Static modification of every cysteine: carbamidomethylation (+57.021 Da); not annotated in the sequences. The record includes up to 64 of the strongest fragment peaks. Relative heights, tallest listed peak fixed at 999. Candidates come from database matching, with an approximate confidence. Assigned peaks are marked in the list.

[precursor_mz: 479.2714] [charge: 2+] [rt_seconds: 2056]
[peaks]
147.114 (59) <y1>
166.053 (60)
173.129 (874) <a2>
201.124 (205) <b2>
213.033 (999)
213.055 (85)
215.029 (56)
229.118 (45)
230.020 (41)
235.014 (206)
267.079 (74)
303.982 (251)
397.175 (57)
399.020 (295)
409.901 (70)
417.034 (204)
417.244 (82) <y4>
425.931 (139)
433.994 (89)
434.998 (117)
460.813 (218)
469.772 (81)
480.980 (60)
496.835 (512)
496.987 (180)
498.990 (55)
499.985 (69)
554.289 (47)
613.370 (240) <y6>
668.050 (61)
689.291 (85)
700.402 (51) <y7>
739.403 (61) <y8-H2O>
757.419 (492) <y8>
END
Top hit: SLGSPVNVGK
Match probability: 0.99
Other possibilities: none
Precursor error: -0.9 ppm
Share of listed intensity explained: 33%
Backbone bonds with an ion: 5 of 9
Organism: Danio rerio
Order taken from the database: S1-L2, P5-V6, N7-G9

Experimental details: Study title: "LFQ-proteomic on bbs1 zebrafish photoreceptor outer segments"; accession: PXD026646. Species: Danio rerio. Sample conditions: material: photoreceptor outer segments (retina); genotype: wild type sibling; time: adult, 5 months; extract: sucrose gradient enriched outer segments. Proteins were digested with trypsin. Fragmentation: HCD; instrument: Q Exactive HF.